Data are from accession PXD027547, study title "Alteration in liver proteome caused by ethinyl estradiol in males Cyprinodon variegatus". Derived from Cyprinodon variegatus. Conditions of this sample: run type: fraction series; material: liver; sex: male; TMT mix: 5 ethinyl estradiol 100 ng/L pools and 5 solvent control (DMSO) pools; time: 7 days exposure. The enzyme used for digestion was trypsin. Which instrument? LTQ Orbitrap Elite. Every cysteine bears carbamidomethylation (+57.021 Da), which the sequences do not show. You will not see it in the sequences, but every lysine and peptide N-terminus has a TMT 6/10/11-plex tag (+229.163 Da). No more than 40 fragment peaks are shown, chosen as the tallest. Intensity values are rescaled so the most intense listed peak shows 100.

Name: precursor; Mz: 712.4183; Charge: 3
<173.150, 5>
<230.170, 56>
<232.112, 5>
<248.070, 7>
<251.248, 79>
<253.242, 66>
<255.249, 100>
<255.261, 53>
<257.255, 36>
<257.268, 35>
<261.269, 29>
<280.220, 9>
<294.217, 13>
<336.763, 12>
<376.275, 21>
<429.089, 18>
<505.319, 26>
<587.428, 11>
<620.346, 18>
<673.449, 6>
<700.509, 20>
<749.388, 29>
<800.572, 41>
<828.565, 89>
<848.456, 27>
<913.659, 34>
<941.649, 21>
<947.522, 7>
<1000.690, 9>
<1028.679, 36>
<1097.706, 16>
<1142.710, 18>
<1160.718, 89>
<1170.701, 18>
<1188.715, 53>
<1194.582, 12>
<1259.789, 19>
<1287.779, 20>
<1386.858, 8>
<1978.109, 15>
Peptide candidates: {"KLQISCVVEDEK": "99%"}
Modified residues: only the fixed ones; Share of listed intensity explained: 57%; Bonds covered: 11 of 11; Protein's organism: Cyprinodon variegatus; Residues the ladder does not order: none
What each peak is: {"tag ion": 230.170, "b1++": 294.217, "y1+": 376.275, "y2+": 505.319, "b1+": 587.428, "y3+": 620.346, "b2+": 700.509, "y4+": 749.388, "a3+": 800.572, "b3+": 828.565, "y5+": 848.456, "a4+": 913.659, "b4+": 941.649, "y6+": 947.522, "a5+": 1000.690, "b5+": 1028.679, "a6+": 1160.718, "b6-H2O+": 1170.701, "b6+": 1188.715, "y8+": 1194.582, "a7+": 1259.789, "b7+": 1287.779, "b8+": 1386.858}